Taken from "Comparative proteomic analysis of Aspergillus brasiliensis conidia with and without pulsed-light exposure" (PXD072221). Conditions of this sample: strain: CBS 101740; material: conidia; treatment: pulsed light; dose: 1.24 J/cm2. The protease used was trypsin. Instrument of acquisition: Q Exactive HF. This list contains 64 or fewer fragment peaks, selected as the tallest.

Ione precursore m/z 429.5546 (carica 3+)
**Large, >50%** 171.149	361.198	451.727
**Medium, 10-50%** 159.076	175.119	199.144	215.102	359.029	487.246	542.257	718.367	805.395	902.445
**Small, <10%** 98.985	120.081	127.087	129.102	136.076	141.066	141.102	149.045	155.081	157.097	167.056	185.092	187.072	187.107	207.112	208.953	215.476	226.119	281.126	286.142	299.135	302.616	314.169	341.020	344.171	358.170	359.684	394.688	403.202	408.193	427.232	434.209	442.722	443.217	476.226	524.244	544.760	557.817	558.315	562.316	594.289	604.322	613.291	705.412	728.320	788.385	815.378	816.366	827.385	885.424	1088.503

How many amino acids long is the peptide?
11 residues long.

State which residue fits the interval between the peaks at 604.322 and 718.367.
Spacing 114.045 -> asparagine (N), residue mass 114.043.

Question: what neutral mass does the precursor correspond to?
1285.642 Da, the result of (m/z minus 1.00728) times 3.

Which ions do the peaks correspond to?
y1 (175.119), y2 (361.198), y3 (476.226), y4 (604.322), y5 (718.367), y5++ (359.684), y6 (805.395), y6++ (403.202), y7 (902.445), y7++ (451.727), y8++ (487.246), y9 (1088.503), y9++ (544.760), y10++ (594.289), b2 (199.144), b3 (314.169), y2-NH3 (344.171), y6-NH3++ (394.688), y7-NH3 (885.424), y7-H2O++ (442.722), y7-NH3++ (443.217), a2 (171.149), internal PS-CO (157.097), internal DA-CO (159.076), internal PS (185.092), internal DA (187.072), internal VD-CO (187.107), internal VD (215.102), internal PSN-H2O (281.126), internal VDA (286.142), internal PSN (299.135), internal NKD (358.170), internal PSNK (427.232), internal PSNKD (542.257)

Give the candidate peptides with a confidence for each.
- VVDAPSNKDWR	almost certain, 99%

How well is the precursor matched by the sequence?
+0.4 ppm, based on a calculated m/z of 429.5544.